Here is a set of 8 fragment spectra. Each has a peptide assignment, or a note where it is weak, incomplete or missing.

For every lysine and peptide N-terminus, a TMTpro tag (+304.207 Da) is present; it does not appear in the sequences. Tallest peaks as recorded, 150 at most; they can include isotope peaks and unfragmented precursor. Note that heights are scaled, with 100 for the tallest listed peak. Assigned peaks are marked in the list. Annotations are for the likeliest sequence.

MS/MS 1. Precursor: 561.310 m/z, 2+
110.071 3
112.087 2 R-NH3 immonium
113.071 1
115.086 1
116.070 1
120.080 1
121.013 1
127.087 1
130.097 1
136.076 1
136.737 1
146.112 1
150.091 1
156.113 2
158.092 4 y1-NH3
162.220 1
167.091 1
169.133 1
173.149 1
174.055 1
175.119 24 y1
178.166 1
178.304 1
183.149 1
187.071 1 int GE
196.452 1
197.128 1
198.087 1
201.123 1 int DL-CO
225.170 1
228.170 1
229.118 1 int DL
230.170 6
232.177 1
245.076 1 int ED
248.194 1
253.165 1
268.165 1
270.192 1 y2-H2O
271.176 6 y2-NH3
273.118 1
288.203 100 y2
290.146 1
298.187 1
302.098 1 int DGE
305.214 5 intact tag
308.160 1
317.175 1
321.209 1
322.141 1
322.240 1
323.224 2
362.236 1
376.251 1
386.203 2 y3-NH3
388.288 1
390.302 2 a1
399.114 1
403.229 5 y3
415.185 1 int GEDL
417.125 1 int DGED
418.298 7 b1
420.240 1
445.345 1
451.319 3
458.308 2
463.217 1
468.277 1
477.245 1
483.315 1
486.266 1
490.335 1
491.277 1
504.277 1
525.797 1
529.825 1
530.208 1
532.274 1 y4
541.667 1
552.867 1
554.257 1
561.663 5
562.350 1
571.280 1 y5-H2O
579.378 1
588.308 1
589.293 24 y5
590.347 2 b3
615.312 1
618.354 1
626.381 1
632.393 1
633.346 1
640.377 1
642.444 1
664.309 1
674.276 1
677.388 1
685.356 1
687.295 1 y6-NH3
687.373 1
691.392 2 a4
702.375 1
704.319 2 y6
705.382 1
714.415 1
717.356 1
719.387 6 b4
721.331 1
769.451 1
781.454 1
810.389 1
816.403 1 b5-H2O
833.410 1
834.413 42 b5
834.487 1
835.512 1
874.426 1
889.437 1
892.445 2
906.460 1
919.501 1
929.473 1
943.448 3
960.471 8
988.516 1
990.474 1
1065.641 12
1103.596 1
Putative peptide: LDGEDLR (prob. 0.95)
Chemical formula: C41[13C]7H81N11[15N]2O17
Theoretical neutral mass: 1120.6049 Da
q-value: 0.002
Measured neutral mass: 1120.605 Da
Residues the ladder does not order: none

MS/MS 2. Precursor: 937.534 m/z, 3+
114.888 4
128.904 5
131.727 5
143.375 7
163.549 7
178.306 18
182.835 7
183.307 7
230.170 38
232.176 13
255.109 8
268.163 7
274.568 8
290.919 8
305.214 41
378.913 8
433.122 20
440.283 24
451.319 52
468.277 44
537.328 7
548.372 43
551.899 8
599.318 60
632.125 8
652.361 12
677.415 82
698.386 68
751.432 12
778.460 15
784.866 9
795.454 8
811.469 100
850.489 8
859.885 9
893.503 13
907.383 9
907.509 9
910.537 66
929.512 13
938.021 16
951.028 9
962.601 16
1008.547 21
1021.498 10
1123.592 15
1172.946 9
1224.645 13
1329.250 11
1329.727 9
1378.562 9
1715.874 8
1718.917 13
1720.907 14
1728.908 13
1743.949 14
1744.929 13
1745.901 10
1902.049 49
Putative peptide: not identified
Measured neutral mass: 2809.580 Da

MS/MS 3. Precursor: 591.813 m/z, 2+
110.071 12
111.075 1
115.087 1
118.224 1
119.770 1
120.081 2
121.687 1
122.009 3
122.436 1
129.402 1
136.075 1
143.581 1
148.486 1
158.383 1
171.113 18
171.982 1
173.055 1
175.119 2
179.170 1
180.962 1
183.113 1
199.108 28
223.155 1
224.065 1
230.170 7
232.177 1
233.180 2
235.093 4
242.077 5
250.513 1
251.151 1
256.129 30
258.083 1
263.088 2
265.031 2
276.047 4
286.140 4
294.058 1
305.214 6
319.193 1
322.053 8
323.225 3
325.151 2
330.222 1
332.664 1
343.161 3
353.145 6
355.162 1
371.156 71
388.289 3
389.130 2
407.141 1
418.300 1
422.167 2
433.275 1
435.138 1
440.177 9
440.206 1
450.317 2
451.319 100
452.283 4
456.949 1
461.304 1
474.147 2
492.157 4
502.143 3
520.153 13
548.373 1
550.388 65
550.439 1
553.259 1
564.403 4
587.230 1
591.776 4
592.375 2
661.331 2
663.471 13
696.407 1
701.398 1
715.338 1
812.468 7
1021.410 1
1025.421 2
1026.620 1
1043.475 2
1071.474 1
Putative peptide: no reliable match
Measured neutral mass: 1181.611 Da

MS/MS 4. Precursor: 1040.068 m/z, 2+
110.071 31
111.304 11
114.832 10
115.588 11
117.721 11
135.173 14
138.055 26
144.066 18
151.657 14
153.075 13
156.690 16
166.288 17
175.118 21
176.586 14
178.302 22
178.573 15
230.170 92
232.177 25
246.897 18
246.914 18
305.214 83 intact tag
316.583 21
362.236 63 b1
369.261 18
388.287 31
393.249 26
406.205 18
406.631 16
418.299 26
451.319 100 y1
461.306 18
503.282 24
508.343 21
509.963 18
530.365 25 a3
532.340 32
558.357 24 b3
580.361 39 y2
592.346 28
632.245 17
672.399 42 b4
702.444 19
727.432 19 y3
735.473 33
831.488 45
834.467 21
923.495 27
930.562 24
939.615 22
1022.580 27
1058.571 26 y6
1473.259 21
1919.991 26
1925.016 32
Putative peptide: GPVNYSVTTEFEK (prob. 0.90)
Chemical formula: C82[13C]14H149N17[15N]4O29
Theoretical neutral mass: 2078.1181 Da
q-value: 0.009
Measured neutral mass: 2078.121 Da
Residues the ladder does not order: P2-V3, Y5-V7, T8-E10

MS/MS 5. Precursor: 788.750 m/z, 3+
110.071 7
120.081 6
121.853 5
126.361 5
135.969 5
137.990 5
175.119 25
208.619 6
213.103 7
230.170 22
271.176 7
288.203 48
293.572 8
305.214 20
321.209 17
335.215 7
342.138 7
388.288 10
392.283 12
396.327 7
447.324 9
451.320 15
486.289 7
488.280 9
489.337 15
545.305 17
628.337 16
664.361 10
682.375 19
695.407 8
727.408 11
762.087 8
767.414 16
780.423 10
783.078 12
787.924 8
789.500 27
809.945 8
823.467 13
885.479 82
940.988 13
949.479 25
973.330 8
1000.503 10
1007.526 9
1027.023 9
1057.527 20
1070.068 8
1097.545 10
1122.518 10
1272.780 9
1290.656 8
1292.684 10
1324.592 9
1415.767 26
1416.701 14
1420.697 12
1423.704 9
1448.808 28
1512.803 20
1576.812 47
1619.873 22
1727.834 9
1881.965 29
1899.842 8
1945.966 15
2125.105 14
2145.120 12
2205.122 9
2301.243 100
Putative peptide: no confident match
Measured neutral mass: 2363.228 Da

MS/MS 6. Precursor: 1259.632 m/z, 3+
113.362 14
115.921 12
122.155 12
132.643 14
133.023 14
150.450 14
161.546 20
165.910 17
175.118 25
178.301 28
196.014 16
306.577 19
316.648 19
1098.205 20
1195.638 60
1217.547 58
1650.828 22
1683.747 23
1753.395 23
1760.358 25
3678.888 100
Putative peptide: unknown
Measured neutral mass: 3775.874 Da

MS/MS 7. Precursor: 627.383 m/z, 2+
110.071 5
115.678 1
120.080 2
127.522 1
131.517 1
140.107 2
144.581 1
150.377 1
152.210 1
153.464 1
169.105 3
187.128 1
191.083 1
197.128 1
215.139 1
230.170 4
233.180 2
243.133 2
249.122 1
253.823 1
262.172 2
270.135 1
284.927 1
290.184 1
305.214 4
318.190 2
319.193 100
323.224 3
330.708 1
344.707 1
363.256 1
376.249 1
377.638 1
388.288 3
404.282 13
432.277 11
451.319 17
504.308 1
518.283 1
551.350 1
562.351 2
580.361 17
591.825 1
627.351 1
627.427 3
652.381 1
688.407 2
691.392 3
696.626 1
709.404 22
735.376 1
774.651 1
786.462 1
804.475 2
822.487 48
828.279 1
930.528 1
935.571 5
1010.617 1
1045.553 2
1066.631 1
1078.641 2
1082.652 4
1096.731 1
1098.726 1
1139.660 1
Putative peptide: unknown
Measured neutral mass: 1252.751 Da

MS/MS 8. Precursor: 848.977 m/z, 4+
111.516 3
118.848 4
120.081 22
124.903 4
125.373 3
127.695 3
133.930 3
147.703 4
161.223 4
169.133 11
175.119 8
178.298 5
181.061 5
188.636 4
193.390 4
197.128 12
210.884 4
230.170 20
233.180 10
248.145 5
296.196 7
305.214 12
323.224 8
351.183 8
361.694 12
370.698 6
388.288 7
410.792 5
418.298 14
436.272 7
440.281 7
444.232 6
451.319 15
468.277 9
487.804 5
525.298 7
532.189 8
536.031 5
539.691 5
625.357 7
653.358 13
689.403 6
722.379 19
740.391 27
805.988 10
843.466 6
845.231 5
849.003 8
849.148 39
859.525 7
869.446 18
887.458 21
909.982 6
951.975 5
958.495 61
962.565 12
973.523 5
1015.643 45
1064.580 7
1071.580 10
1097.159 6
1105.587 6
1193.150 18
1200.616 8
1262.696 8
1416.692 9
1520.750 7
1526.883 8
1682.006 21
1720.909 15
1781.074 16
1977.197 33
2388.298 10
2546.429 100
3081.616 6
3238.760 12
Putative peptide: no confident match
Measured neutral mass: 3391.879 Da

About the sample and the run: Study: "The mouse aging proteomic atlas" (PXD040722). Source organism: Mus musculus. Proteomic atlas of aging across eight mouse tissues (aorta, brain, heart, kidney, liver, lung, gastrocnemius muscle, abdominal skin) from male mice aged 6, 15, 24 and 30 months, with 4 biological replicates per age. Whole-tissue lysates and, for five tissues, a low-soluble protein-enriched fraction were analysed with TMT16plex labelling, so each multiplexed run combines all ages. Protease for the digest: trypsin. What were the spectra measured on? Orbitrap Fusion Lumos.